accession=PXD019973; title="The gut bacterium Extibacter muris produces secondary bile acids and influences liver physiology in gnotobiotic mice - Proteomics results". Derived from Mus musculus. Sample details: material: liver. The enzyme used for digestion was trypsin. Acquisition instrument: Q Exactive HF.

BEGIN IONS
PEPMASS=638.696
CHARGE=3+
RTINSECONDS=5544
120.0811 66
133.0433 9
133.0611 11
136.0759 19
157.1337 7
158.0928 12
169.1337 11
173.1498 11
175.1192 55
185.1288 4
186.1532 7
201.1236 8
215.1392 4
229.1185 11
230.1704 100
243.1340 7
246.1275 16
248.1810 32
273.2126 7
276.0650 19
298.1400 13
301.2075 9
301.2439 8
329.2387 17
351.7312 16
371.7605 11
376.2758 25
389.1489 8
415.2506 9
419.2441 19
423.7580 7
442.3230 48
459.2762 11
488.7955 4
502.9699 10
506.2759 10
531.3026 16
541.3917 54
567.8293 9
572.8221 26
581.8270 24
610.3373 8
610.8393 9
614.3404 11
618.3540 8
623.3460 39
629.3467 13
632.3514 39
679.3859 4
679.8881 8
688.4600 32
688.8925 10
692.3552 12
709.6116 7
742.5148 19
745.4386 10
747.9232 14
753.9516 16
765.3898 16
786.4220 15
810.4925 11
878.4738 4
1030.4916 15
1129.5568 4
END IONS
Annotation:
y1 +R 175.12
y4 +LSM 506.28
y5 +W 692.36
y9 1030.49
y10 +V 1129.56
b1 +(+229.16)-V 329.24
b2 +L 442.32
b3 +V 541.39
b4 +F 688.46
y1-NH3 158.09
a1 301.24
imm. F 120.08
whole tag 230.17
Match: (+229.16)-VLVFPVGGSHWLSMR
Certainty: 90%
Modifications: a TMT 6/10/11-plex tag on the N-terminus; Elemental formula: C87[13C]4H141N22[15N]O20S; Calculated mass: 1913.0548 Da; Bond coverage: 9 of 14; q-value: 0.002; Observed mass: 1913.066 Da